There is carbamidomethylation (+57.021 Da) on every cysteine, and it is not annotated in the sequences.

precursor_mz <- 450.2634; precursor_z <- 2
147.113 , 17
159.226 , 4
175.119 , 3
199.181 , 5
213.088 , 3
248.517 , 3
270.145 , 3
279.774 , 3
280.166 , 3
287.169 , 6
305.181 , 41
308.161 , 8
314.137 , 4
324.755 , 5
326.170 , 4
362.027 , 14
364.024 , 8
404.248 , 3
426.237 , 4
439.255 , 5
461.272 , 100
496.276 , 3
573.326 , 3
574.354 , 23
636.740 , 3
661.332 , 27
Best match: [Gln->pyro-Glu]-QTLLGVGTK
Confidence: 0.99
Mods: cyclisation to pyroglutamate on the N-terminus; Calculated monoisotopic mass: 898.5124 Da; Mass error: -0.2 ppm; Bond coverage: 6 of 8; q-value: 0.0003; Protein match: proline--tRNA ligase (pars-1, Q22620); Location: 86-94; Neutral mass: 898.512 Da; Residues the ladder does not order: Q1-T2, G7-T8
Assignments:
- 147.113: y1
- 305.181: y3
- 404.248: y4
- 461.272: y5
- 574.354: y6
- 213.088: b2
- 326.170: b3
- 439.255: b4
- 496.276: b5
- 287.169: y3-H2O
- 308.161: b3-H2O

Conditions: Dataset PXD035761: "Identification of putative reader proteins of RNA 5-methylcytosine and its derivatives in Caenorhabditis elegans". Species sampled: Caenorhabditis elegans. Sample conditions: material: whole worm lysate, RNA bait pulldown; time: gravid adult; medium: NGM plates with E. coli HB101. Proteins were subjected to digestion with trypsin. Analysis was carried out on Q Exactive. Fragment m/z values are singly charged equivalents where a charge could be assigned, and as recorded otherwise.